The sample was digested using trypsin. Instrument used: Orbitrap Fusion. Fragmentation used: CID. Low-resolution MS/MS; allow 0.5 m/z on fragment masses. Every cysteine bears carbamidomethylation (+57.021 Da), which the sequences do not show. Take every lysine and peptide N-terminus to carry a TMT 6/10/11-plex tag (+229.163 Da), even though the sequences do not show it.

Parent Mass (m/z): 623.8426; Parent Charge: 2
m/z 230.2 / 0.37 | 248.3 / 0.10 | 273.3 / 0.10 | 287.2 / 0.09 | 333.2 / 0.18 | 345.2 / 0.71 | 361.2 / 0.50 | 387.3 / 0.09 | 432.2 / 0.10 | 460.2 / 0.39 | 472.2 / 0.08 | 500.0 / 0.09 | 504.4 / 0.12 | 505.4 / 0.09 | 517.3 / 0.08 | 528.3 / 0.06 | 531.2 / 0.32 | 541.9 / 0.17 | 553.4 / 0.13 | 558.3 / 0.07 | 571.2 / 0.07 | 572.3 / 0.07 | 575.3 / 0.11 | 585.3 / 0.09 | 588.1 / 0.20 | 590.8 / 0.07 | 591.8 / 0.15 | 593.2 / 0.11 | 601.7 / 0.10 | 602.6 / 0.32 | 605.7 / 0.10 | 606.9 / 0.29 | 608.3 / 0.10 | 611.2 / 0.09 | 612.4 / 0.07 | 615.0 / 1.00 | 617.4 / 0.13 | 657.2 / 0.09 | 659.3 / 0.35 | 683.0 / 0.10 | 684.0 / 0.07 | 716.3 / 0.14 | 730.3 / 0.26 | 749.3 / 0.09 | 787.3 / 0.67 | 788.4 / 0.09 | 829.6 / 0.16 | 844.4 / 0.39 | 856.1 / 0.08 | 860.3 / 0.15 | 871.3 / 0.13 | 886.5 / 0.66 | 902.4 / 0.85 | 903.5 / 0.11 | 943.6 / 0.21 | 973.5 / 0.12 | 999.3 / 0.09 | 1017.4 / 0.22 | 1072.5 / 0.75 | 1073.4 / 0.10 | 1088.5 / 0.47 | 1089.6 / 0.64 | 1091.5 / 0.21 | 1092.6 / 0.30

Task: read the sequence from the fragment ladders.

Precursor m/z 623.8426 at 2+ works out to 1245.671 Da neutral mass.

y ions read from the C-terminal end; the starting point is water plus a proton (19.018):
y 517.3: +498.3 = a gap, not read here
y 716.3: +199.0 = a gap (could be A + Q, in either order)
y 787.3: +71.0 = A
y 886.5: +99.2 = V
Last y -> MH+ (whole peptide): 360.2 = M with the terminal +229.16

b ladder as read from the N-terminus, with a proton (1.007) as the base:
b1 361.2: +360.2 = M with the terminal +229.16
b2 460.2: +99.0 = V
b3 531.2: +71.0 = A
b4 659.3: +128.1 = Q
b5 730.3: +71.0 = A
b6 844.4: +114.1 = N
b7 943.6: +99.2 = V
b8 1072.5: +128.9 = E
(MH+ - H2O) less the final b ion: 156.2 = R

The spectrum is assigned to MVAQANVER, calculated mass 1245.670 Da.

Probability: 99%
Assigned peaks:
517.3  y4
716.3  y6 +QA
787.3  y7 +A
886.5  y8 +V
361.2  b1 +M
460.2  b2 +V
531.2  b3 +A
659.3  b4 +Q
730.3  b5 +A
844.4  b6 +N
943.6  b7 +V
1072.5  b8 +E
571.2  y5-NH3
333.2  a1
432.2  a2
615.0  precursor-H2O++
788.4  y7 isotope
1073.4  b8 isotope